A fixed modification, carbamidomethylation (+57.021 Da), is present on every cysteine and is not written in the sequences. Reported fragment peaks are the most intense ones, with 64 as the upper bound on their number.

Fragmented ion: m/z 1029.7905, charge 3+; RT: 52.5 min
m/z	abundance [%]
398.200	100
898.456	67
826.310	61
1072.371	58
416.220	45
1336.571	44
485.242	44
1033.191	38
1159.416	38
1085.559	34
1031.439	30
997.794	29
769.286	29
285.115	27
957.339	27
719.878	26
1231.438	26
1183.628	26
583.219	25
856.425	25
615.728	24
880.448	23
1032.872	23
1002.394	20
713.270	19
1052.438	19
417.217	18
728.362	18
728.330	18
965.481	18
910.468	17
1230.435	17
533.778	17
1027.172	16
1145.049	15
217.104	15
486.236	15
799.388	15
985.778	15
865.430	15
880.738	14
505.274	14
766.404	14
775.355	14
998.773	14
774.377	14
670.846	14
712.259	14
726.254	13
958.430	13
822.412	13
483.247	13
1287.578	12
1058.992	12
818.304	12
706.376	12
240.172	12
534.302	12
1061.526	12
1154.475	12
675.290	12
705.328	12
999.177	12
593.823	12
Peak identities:
  285.115 b3-H2O
  398.200 b4-H2O
  416.220 b4
  485.242 y5-H3PO4
  583.219 y5
  615.728 y12++
  712.259 y6
  728.330 y8-H3PO4
  728.362 b7
  769.286 y7
  799.388 b8
  826.310 y8
  880.448 b9-H2O
  898.456 b9
  957.339 y9
  1002.394 y20++
  1072.371 y10
  1159.416 y11
  1183.628 b12
  1230.435 y12
  1231.438 y12 isotope
  1287.578 y27-H3PO4++
  1336.571 y27++
Best candidate: NTSIPTNAVSVVSSVDSAQASDMGGES[Phospho]PGSR
Certainty: more likely than not, 80%
Could also be: NTSIPTNAVSVVSSVDSAQASDMGGESPGS[Phospho]R [less likely, 10%]
Protein: Lipopolysaccharide-responsive and beige-like anchor protein (LRBA, P50851); Residues: 1741-1771; Species: Homo sapiens; Measured neutral mass: 3086.350 Da

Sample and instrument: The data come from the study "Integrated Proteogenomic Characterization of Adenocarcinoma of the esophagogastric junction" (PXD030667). Species of origin: Homo sapiens. Cleavage enzyme: trypsin. These spectra were measured on autoflex.